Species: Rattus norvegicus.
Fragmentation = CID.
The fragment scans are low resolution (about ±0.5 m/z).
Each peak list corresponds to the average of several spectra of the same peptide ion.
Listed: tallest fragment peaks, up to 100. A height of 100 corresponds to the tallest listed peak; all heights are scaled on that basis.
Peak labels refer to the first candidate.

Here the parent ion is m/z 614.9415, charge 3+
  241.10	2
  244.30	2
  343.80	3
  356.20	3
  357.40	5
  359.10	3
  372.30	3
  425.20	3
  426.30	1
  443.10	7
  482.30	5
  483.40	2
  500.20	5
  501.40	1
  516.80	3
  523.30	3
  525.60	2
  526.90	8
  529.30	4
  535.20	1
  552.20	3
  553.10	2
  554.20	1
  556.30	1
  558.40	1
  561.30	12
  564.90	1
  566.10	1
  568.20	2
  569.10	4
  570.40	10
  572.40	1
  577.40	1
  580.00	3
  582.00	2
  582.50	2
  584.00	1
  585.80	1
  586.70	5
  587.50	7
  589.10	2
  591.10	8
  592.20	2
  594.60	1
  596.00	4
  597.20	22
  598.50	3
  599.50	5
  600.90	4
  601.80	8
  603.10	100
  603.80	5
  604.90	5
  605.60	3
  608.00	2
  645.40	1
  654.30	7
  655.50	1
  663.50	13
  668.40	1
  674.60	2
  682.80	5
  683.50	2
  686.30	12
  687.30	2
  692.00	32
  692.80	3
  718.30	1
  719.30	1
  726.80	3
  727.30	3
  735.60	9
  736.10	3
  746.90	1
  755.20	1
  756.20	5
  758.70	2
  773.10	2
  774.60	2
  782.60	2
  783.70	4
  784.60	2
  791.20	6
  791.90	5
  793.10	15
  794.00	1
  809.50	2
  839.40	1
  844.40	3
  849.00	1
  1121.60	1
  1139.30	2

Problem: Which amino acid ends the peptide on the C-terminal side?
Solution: Residue: lysine (K).

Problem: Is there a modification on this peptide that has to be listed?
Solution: No modifications to list.

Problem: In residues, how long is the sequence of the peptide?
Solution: Number of residues: 19.

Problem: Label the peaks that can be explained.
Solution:
y(4): 372.30
y(7): 686.30
y(9): 844.40
y(11)++: 526.90
y(12)++: 591.10
y(14)++: 663.50
y(15)++: 692.00
y(16)++: 735.60
y(17)++: 793.10
b(8): 791.20
b(4)-H2O: 443.10
b(12)-H2O++: 570.40
y(7) iso1: 687.30

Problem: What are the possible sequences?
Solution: EEDSGSGEAHSASVQGAPK (very strong)

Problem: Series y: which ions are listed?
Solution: y4, y7, y9, y11, y12, y14, y15, y16 and y17.

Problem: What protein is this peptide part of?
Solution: WASH complex subunit 1 (Washc1, B2RYF7), residues 343 to 361.

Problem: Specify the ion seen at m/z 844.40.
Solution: At m/z 844.40: y(9), corresponding to the last 9 residues (SASVQGAPK), charge 1+.

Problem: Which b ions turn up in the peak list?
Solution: b8.